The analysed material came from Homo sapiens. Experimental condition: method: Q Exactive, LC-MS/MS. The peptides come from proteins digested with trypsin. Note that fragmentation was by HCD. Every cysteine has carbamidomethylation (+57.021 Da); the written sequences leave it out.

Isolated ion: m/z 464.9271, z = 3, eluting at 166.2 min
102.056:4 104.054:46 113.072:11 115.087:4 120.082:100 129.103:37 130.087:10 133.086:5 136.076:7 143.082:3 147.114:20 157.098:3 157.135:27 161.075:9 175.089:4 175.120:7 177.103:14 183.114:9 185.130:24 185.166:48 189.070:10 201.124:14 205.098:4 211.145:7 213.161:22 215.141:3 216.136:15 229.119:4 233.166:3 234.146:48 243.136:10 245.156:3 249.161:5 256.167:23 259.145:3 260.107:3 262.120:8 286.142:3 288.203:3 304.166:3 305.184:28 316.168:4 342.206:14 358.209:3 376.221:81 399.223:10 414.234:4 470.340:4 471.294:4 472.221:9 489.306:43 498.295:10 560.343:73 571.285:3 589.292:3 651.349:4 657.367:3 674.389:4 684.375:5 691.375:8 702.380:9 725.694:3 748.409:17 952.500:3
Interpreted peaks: 147.114: y1, 234.146: y2, 305.184: y3, 376.221: y4, 489.306: y5, 245.156: y5 2+, 560.343: y6, 748.409: y8, 952.500: y10, 213.161: b2, 342.206: b3, 498.295: b5, 702.380: b7, 129.103: y1-H2O, 130.087: y1-NH3, 216.136: y2-H2O, 358.209: y4-H2O, 471.294: y5-H2O, 684.375: b7-H2O, 185.166: a2, 674.389: a7, 115.087: int. AA-CO, 143.082: int. AA, 157.098: int. VG, 157.135: int. AI-CO, 161.075: int. GM-CO, 177.103: int. GF-CO, 185.130: int. AI, 189.070: int. GM, 201.124: int. EV-CO, 205.098: int. GF, 215.141: int. LE-CO, 229.119: int. EV, 243.136: int. LE, 256.167: int. AIA, 260.107: int. GMA, 262.120: int. GFG, 286.142: int. EVG, 304.166: int. VGF, 399.223: int. LEVG, 102.056: imm(E), 104.054: imm(M), 120.082: imm(F)
Proposed peptide: VLEVGFGMAIAASK
Est. probability: 99%
Mods: none | Explained intensity: 88% | Protein match: Guanidinoacetate N-methyltransferase (GAMT, Q14353) | Species: Homo sapiens | Observed mass: 1391.759 Da | Order not shown by the fragments: V1-L2